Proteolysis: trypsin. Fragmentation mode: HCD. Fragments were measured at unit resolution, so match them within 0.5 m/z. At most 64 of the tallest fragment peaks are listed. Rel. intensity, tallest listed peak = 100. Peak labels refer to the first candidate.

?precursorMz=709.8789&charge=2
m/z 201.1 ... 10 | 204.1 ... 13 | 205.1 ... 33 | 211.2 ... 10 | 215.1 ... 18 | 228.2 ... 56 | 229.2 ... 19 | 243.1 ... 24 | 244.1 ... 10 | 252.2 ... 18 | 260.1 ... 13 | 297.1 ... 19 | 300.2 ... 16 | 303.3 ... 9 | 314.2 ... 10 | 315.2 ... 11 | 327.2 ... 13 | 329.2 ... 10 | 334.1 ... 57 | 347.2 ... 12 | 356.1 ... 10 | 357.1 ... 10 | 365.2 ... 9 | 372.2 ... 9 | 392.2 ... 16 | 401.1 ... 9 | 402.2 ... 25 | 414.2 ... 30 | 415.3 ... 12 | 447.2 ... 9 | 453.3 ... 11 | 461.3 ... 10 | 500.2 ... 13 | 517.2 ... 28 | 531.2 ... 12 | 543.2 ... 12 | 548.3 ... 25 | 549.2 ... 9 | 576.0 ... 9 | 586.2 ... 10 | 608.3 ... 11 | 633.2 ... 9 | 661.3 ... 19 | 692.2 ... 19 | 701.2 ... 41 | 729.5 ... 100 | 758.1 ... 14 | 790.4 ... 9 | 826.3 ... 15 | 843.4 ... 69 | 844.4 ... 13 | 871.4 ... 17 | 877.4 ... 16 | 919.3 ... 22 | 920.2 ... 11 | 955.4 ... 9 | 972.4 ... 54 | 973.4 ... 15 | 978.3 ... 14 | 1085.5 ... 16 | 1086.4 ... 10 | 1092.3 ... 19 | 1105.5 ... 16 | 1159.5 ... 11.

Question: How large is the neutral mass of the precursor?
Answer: 1417.743 Da; that is (m/z − 1.00728) times 2.

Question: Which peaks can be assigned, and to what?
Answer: y2 +LK = 260.1, y3 +S = 347.2, y4 +N = 461.3, y5 +S = 548.3, y6 +I = 661.3, y7 +E = 790.4, y8 +E = 919.3, y10 +SV = 1105.5, b3 +KGQ = 314.2, b4 +S = 401.1, b5 +V = 500.2, b7 +EE = 758.1, b8 +I = 871.4, b11 +SNS = 1159.5, y2-NH3 = 243.1, y3-H2O = 329.2, y5-NH3 = 531.2, b3-NH3 = 297.1, precursor-H2O^2+ = 701.2, y5 M+1 = 549.2, y8 M+1 = 920.2

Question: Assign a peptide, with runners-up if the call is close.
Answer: KGQSVEEISNSLK
Estimated confidence: confident